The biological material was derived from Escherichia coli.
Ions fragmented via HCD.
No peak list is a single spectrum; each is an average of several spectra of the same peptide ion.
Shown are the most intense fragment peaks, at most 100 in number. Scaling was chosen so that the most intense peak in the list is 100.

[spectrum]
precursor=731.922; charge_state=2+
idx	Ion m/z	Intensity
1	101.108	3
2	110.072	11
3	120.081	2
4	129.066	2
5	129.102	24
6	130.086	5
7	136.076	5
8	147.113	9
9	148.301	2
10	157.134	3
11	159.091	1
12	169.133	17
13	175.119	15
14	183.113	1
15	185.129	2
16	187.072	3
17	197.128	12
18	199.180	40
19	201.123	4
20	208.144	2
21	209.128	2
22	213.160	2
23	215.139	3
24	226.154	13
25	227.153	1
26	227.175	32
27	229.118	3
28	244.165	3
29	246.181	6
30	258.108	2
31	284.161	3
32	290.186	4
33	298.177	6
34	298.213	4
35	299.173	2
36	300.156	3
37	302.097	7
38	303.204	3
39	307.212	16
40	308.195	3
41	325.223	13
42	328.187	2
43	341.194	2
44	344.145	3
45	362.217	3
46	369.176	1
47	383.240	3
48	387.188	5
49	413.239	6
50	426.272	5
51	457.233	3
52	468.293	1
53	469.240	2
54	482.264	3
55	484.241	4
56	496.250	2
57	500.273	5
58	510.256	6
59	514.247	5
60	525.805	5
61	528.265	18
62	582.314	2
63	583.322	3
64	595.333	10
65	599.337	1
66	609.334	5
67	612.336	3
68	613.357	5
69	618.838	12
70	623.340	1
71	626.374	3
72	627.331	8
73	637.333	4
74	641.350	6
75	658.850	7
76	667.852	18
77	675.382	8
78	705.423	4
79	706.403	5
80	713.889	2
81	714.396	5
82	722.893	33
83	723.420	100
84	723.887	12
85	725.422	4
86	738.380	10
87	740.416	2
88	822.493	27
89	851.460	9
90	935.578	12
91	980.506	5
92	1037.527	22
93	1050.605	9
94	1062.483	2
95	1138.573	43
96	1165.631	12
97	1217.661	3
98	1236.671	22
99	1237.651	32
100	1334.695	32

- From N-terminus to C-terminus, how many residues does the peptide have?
  Residues: 13.

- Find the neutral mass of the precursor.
  Neutral mass = 2 × (m/z − 1.00728) = 1461.829 Da.

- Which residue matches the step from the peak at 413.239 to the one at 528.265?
  Observed difference: 115.026. Matching residue: aspartate (D). Residue mass: 115.027.

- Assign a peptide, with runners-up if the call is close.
  * LLADDIVPSRHVK, probability 0.99

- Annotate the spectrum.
    147.113 y1
  246.181 y2
  383.240 y3
  626.374 y5
  723.420 y6
  362.217 y6^2
  822.493 y7
  935.578 y8
  468.293 y8^2
  1050.605 y9
  525.805 y9^2
  1165.631 y10
  583.322 y10^2
  1236.671 y11
  618.838 y11^2
  675.382 y12^2
  227.175 b2
  298.213 b3
  413.239 b4
  528.265 b5
  641.350 b6
  740.416 b7
  1217.661 b11
  609.334 b11^2
  129.102 y1-H2O
  130.086 y1-NH3
  706.403 y6-NH3
  510.256 b5-H2O
  623.340 b6-H2O
  199.180 a2
  500.273 a5
  613.357 a6
  157.134 internal-LA-CO
  169.133 internal-VP-CO
  185.129 internal-LA
  187.072 internal-AD
  197.128 internal-VP
  201.123 internal-DI-CO
  213.160 internal-IV
  229.118 internal-DI
  284.161 internal-VPS
  300.156 internal-LAD
  302.097 internal-ADD
  328.187 internal-DIV
  341.194 internal-PSR
  344.145 internal-DDI
  101.108 Imm-K
  110.072 Imm-H

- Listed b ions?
  b2, b3, b4, b5, b6, b7 and b11.

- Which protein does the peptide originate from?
  Osmotically-inducible protein Y (osmY, P0AFH8), residues 146 to 158.